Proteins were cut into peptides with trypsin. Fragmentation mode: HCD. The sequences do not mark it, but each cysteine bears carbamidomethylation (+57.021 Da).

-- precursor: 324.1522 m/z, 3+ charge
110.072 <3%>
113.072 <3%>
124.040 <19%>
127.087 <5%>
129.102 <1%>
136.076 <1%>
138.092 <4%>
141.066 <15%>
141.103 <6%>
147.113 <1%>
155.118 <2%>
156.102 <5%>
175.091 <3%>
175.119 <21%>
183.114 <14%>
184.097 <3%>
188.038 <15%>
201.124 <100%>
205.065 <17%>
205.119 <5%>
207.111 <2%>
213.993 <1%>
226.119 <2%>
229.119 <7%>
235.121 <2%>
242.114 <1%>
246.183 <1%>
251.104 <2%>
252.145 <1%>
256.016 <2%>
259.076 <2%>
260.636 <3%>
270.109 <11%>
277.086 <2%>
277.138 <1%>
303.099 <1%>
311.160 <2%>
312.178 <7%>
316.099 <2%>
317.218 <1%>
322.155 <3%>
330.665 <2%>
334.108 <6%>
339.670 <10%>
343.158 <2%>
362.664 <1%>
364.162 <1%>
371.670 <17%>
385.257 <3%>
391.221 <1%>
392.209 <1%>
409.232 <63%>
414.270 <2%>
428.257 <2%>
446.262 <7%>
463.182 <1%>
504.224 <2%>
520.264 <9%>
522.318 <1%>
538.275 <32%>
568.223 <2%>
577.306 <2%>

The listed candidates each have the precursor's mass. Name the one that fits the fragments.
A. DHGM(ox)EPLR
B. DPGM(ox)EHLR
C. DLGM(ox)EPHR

Option C, DLGM(ox)EPHR.

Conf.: confident, 99%
Marked peaks:
110.072,immonium H
175.119,y1
201.124,a2
205.065,internal GM(ox)
205.119,y3²⁺
229.119,b2
235.121,internal PH
259.076,internal M(ox)E-H2O
260.636,y4-H2O²⁺
277.086,internal M(ox)E
311.160,y5-CH4SO²⁺
312.178,y2
316.099,internal GM(ox)E-H2O
334.108,internal GM(ox)E
339.670,y6-CH4SO²⁺
343.158,y5²⁺
362.664,y6-H2O²⁺
364.162,internal EPH
371.670,y6²⁺
391.221,y3-H2O
392.209,y3-NH3
409.232,y3
520.264,y4-H2O
538.275,y4